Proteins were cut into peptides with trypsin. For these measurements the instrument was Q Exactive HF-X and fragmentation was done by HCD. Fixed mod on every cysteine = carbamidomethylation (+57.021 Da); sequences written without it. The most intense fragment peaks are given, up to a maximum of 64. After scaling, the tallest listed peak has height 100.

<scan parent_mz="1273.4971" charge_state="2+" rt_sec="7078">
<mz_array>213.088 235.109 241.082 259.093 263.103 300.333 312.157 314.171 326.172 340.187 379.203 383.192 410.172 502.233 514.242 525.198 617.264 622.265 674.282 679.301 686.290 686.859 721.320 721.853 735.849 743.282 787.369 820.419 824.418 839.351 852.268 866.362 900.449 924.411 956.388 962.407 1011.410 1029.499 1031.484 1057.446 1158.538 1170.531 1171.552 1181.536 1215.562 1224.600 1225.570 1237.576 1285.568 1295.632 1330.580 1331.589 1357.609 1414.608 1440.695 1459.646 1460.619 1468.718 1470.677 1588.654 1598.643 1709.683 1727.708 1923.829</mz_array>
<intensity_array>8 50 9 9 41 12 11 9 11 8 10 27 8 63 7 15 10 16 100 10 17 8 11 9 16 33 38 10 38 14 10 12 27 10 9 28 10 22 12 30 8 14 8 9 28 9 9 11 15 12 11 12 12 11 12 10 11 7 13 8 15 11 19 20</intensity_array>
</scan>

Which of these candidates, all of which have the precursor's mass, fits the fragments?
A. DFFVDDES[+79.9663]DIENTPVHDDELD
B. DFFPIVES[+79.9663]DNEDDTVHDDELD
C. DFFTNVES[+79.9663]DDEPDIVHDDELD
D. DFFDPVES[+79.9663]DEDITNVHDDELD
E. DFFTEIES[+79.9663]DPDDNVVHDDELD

The answer is D. Matched b and y fragment ions: 3 for A, 3 for B, 3 for C, 11 for D and 3 for E.

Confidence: very high
Matched peaks: 235.109 (a2); 263.103 (b2); 743.282 (y6); 1057.446 (y9); 962.407 (y17-98^2+); 1923.829 (y17-98); 1727.708 (y15-98); 525.198 (b4); 1598.643 (y14-98); 1285.568 (y11); 1170.531 (y10); 721.320 (b6); 326.172 (int PVE); 1414.608 (y12); 312.157 (int DPV); 1011.410 (y17^2+); 956.388 (y8); 410.172 (b3)